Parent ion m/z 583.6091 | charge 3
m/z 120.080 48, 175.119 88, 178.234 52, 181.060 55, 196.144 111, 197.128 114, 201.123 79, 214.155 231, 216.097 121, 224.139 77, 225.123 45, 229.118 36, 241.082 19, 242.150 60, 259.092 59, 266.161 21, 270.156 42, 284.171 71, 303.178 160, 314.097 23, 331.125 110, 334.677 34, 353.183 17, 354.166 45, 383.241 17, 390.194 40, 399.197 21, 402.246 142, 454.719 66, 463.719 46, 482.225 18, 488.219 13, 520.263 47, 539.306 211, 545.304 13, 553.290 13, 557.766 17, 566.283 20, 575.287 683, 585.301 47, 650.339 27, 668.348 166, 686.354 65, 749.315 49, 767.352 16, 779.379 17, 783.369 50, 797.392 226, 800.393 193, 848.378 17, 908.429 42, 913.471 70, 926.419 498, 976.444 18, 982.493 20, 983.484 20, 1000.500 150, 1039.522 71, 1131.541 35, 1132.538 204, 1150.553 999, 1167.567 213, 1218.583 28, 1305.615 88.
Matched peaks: 216.10: b(2), 266.16: y(2)-H2O, 284.17: y(2), 314.10: b(3)-NH3, 331.13: b(3), 334.68: y(6)-H2O++, 383.24: y(3), 557.77: y(10)-NH3++, 566.28: y(10)++, 585.30: y(5), 668.35: y(6)-H2O, 686.35: y(6), 749.32: b(7), 767.35: y(14)++, 783.37: y(7)-NH3, 800.39: y(7), 913.47: y(8), 982.49: y(9)-H2O, 983.48: y(9)-NH3, 1000.50: y(9), 1131.54: y(10), 1218.58: y(11), 1305.62: y(12)
Best candidate: SQDISSMSLNTSDVHK [0.99]
Modified residues: none | Formula: C70H117N21O29S | Calculated mass: 1747.8047 Da | Error: +0.5 ppm | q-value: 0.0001 | Protein: Transcription factor stalky-like (LOC113495081, A0A7E5VME2) | Position in protein: 980-995

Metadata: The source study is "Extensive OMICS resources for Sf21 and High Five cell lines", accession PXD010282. The study's record names Spodoptera frugiperda and Trichoplusia ni. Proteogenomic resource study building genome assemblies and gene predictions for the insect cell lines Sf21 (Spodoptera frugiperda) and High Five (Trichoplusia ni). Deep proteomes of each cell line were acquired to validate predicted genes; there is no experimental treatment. The sample: strain: High Five; material: cells; extract: tryptic peptides, high pH reversed-phase prefractionated; method: MaxQuant Andromeda peak list, HCD FTMS. Digestion protease: trypsin. Fragments with a clear isotope pattern were recalculated as singly charged ions.